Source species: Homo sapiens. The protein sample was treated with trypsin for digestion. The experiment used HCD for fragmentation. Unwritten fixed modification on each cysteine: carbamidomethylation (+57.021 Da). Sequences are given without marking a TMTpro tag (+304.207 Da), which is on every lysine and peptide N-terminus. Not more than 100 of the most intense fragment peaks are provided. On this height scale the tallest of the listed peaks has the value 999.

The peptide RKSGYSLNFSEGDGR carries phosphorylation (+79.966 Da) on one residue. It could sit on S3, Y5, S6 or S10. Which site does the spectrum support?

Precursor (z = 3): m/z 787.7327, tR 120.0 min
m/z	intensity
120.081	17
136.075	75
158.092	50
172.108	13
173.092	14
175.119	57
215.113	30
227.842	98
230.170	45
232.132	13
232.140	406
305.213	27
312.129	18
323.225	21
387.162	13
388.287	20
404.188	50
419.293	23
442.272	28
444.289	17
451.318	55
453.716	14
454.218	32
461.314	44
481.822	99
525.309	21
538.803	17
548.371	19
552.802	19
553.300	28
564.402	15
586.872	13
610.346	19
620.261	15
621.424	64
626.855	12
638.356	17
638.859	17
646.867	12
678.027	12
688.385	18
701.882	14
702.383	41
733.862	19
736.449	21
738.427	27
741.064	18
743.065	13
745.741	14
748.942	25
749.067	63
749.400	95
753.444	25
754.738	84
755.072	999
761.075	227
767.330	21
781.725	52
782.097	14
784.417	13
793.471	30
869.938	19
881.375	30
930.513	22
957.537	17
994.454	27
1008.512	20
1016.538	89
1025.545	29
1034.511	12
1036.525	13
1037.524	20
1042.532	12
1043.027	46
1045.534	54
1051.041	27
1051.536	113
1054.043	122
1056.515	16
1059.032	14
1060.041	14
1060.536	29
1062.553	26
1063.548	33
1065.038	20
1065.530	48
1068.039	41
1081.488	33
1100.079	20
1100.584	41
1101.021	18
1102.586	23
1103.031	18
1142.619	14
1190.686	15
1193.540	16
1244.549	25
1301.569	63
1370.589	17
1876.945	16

With the modification at S3, the peptide reads RKS(ph)GYSLNFSEGDGR. Looking at y11 at 1244.549 and y12 at 1301.569, the match is with S3, not with Y5. S3 fits y10 at 1081.488, y11 at 1244.549 and y12 at 1301.569; the alternative, S6, fails to. On the basis of y8 at 881.375, y10 at 1081.488 and y12 at 1301.569, the site that fits is S3, not S10.

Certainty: 0.99
Fragment annotation: Imm-F = 120.08 | Imm-Y = 136.08 | y1-NH3 = 158.09 | y1 = 175.12 | y2-NH3 = 215.11 | y2 = 232.14 | cleaved tag = 305.21 | y4-NH3 = 387.16 | y4 = 404.19 | b1 = 461.31 | b3-H3PO4 2+ = 481.82 | y6 = 620.26 | b8-H3PO4 2+ = 748.94 | precursor-H3PO4 3+ = 755.07 | y7 = 767.33 | precursor-H2O 3+ = 781.73 | y8 = 881.38 | b11-H3PO4 2+ = 930.51 | y9 = 994.45 | b13-H3PO4 2+ = 1016.54 | b13-H2O 2+ = 1056.52 | b13 2+ = 1065.53 | y10 = 1081.49 | y11 = 1244.55 | y12 = 1301.57 | y13-H3PO4 = 1370.59